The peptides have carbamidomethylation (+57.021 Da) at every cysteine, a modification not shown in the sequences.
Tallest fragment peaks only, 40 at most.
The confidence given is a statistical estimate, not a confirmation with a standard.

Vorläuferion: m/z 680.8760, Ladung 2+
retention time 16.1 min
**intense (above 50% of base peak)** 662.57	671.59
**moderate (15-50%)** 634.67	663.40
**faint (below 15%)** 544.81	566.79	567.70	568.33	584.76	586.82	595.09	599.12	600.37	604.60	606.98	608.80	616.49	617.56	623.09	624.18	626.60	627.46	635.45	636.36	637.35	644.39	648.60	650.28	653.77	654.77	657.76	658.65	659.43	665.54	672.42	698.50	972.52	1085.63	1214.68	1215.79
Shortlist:
#1 ILSERTGQSIEK	99%
Modifications: none; Formula: C57H101N17O21; Theoretical neutral mass: 1359.7358 Da; Precursor error: +1.2 ppm; Intensity explained: 18%; Bonds covered: 4 of 11; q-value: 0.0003; Precursor neutral mass: 1359.737 Da; Order not shown by the fragments: I1-G7, Q8-S9
Peak assignments: 604.60 -> y5, 644.39 -> y6-NH3, 671.59 -> precursor-H2O++, 972.52 -> b9, 1085.63 -> b10, 1214.68 -> b11

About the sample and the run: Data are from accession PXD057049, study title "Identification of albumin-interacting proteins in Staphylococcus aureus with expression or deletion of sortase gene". The sample originates from Staphylococcus aureus. The study examines how Staphylococcus aureus forms biofilms in vivo, where albumin is a major matrix component. Proteins from wild-type and sortase A (srtA) deletion mutant cell extracts were pulled down with albumin-conjugated beads, in triplicate, to find cell wall proteins that bind albumin. Conditions of this sample: genotype: srtA deletion; treatment: albumin bait; extract: albumin pull-down. Proteins were subjected to digestion with trypsin. How were the spectra acquired? On LTQ Orbitrap Elite, using CID. Fragments were measured at unit resolution, so match them within 0.5 m/z.